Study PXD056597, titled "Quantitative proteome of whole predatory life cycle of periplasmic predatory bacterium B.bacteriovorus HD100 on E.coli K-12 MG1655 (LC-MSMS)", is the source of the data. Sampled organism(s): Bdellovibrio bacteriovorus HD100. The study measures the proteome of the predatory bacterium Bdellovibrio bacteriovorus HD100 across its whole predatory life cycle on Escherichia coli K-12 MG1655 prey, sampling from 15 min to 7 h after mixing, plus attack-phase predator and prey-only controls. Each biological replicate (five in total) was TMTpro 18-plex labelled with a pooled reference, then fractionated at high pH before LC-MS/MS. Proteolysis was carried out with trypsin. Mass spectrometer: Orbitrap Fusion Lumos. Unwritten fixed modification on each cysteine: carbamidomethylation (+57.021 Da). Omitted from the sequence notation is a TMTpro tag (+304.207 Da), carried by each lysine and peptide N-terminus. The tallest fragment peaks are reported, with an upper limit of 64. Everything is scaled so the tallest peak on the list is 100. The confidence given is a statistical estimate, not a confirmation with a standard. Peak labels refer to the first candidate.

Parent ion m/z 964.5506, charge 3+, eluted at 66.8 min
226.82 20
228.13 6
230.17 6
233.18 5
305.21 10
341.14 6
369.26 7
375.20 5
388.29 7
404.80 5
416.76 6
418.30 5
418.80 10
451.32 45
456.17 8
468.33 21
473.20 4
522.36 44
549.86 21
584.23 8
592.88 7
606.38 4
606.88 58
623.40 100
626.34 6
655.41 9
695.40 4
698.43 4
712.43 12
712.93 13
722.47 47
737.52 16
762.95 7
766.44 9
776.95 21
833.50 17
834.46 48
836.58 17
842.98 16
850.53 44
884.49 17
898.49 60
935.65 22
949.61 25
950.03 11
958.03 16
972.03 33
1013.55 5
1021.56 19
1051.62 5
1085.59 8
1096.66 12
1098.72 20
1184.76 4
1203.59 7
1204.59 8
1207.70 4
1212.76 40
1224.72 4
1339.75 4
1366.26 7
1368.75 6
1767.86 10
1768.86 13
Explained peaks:
mz,ion
451.32,y1+
522.36,y2+
623.40,y3+
722.47,y4+
850.53,y5+
1096.66,y7+
1224.72,y8+
1339.75,y9+
737.52,b1+
369.26,b1++
836.58,b2+
418.80,b2++
935.65,b3+
468.33,b3++
1098.72,b4+
549.86,b4++
1212.76,b5+
606.88,b5++
655.41,b6++
712.43,b7++
776.95,b8++
834.46,b9++
898.49,b10++
972.03,b11++
1021.56,b12++
1085.59,b13++
606.38,y3-NH3+
833.50,y5-NH3+
416.76,y5-H2O++
1207.70,y8-NH3+
1184.76,a5+
228.13,internal VQ
341.14,internal PNE
375.20,internal QFV
456.17,internal PNED
584.23,internal PNEDQ
305.21,tag ion
712.93,b7++ isotope
Ranked matches:
1. KVVYNPNEDQFVQVTAK: 0.99
Modifications: only the fixed ones; Mass error: -2.6 ppm; Matched intensity: 78%; Bond coverage: 16 of 16; Neutral mass: 2890.630 Da; Residues whose order the peaks leave open: none